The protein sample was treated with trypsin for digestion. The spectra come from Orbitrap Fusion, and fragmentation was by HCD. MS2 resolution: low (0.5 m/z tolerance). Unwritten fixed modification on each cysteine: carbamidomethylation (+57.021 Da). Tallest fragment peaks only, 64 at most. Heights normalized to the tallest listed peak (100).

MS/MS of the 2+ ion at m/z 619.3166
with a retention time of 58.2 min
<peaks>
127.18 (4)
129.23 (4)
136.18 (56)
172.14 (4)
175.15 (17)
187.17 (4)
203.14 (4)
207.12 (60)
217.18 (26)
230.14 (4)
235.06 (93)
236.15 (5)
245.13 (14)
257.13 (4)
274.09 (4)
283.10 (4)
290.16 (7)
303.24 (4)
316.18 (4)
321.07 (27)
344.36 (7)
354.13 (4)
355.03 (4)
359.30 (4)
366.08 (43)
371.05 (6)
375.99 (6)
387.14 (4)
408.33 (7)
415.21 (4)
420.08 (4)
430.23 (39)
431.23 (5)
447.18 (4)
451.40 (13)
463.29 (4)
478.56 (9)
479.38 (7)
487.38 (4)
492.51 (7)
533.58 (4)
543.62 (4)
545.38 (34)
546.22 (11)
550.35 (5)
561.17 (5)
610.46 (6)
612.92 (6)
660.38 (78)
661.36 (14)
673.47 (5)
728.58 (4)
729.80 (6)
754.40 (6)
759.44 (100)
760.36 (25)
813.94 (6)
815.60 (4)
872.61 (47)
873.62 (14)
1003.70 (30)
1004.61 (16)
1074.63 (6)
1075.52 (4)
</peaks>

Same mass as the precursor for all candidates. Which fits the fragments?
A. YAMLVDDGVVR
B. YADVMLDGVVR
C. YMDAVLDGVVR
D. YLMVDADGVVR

Answer A: YAMLVDDGVVR. How many b and y ions does each candidate match? 12 for A, 7 for B, 6 for C and 7 for D.

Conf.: very strong
Fragment assignments:
y7 759.44
b2 235.06
y6 660.38
a2 207.12
y8 872.61
b3 366.08
y4 430.23
y5 545.38
y9 1003.70
b2-H2O 217.18
y7 isotope 760.36
y1 175.15
y9 isotope 1004.61
y8 isotope 873.62
y6 isotope 661.36
a4 451.40
y5 isotope 546.22
precursor-H2O^2+ 610.46
y10 1074.63
y4 isotope 431.23
a5 550.35
y2 274.09
y10 isotope 1075.52
y2-NH3 257.13